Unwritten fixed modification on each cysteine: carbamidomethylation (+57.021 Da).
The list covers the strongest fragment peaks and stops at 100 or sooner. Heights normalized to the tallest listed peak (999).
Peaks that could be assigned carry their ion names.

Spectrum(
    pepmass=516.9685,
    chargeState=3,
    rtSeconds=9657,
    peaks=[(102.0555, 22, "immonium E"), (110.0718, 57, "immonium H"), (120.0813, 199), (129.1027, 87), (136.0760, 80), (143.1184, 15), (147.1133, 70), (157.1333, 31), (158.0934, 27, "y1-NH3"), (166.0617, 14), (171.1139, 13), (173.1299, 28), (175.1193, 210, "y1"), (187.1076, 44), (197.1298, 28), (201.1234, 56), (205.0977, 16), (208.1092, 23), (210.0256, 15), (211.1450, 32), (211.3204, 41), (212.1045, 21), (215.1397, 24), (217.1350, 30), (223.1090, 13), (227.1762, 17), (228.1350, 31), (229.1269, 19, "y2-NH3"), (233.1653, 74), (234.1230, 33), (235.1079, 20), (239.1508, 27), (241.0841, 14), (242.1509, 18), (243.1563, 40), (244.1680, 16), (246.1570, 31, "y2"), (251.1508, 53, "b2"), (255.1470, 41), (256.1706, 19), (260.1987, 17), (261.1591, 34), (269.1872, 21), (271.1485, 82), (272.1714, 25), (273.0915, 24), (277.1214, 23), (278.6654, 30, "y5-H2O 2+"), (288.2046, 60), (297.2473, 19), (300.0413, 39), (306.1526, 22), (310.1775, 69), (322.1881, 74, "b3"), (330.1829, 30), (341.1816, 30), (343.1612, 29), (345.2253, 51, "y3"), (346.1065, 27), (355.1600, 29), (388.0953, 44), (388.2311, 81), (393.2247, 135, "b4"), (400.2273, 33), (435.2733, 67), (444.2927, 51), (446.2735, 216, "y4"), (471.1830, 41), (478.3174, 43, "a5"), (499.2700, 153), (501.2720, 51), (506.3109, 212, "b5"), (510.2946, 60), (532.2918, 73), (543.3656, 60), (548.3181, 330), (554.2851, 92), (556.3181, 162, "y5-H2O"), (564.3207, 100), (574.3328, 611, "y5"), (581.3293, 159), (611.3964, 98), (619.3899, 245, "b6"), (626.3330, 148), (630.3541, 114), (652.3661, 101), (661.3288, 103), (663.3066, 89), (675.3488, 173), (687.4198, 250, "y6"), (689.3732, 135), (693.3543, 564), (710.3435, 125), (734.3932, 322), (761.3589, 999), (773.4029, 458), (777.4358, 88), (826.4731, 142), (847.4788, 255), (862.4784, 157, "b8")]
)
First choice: LHAALLNELQTVAR (0.99)
Mods: none; Chemical formula: C68H117N21O20; Explained intensity: 27%; Bond coverage: 11 of 13; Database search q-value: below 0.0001; From protein: Uncharacterized protein (BN1205_031280, V4Z6Z0); Protein positions: 3869-3882; Species: Toxoplasma gondii; Order taken from the database: L1-H2, N7-E8

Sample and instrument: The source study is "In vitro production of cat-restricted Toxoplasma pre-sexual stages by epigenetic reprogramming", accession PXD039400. The study's record names Homo sapiens and Toxoplasma gondii RH. Cleavage enzyme: trypsin. These spectra were measured on Q Exactive HF.